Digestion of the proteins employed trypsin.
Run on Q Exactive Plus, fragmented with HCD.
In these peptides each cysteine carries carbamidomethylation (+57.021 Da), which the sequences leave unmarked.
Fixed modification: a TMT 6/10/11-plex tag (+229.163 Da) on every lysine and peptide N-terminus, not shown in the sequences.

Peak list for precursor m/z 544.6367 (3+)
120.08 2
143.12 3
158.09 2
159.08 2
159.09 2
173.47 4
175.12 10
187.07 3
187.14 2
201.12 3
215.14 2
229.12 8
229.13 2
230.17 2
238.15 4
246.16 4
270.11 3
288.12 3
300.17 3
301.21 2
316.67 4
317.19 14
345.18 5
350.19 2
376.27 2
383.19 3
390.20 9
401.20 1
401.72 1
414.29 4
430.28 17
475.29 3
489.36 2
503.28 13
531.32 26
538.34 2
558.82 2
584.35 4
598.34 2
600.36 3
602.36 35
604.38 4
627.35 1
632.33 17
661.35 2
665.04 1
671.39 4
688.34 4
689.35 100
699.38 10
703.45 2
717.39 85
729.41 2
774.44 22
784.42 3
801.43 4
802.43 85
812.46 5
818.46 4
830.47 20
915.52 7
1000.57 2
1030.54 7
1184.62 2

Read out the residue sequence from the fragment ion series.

The precursor ion at m/z 544.6367 carries charge 3+, so its neutral mass is 1630.888 Da.

y ladder as read from the C-terminus, with water plus a proton (19.018) as the base:
y1 175.12: +156.10 = R
y2 246.16: +71.04 = A
y3 317.19: +71.03 = A
y4 430.28: +113.09 = L/I
y5 531.32: +101.04 = T
y6 602.36: +71.04 = A
y7 717.39: +115.03 = D
y8 830.47: +113.08 = L/I
y10 1000.57: +170.10 = a mass that would fit A + V, or G + L/I
Step from the final y ion to the whole peptide (MH+): 631.33 = a gap that this step does not resolve

b series | from N-terminus | start H+ (1.007):
b1 390.20: +389.19 = C(+57.02) with the terminal +229.16
b2 503.28: +113.08 = L/I
b3 632.33: +129.05 = E
b4 689.35: +57.02 = G
b5 802.43: +113.08 = L/I
b6 915.52: +113.09 = L/I
b7 1030.54: +115.02 = D

The sequence assigned to this spectrum is CIEGLIDATLAAR, and its computed mass is 1630.892 Da. Telling L from I takes more than these masses.

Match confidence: very strong
Interpreted peaks:
y1-NH3 158.09
int EG-CO 159.08
y1 175.12
int EG 187.07
int TL-CO 187.14
int ID-CO 201.12
int TL 215.14
int ID 229.12
y2-NH3 229.13
cleaved tag 230.17
y2 246.16
int DAT-H2O 270.11
int DAT 288.12
y3-NH3 300.17
y3 317.19
y7-H2O^2 350.19
b1 390.20
int IDAT 401.20
y4 430.28
a2 475.29
b2 503.28
y5 531.32
y6-H2O 584.35
y6 602.36
b3 632.33
a4 661.35
b4 689.35
y7-H2O 699.38
y7 717.39
a5 774.44
b5-H2O 784.42
b5 802.43
y8-H2O 812.46
y8 830.47
b6 915.52
y10 1000.57
b7 1030.54
b9-H2O 1184.62
Looks chimeric with: AVAEAFLVDLK, 3+, precursor 545.33. Ions: y1 376.27, y2 489.36, y3 604.38, b5 671.39, y4 703.45, b6 818.46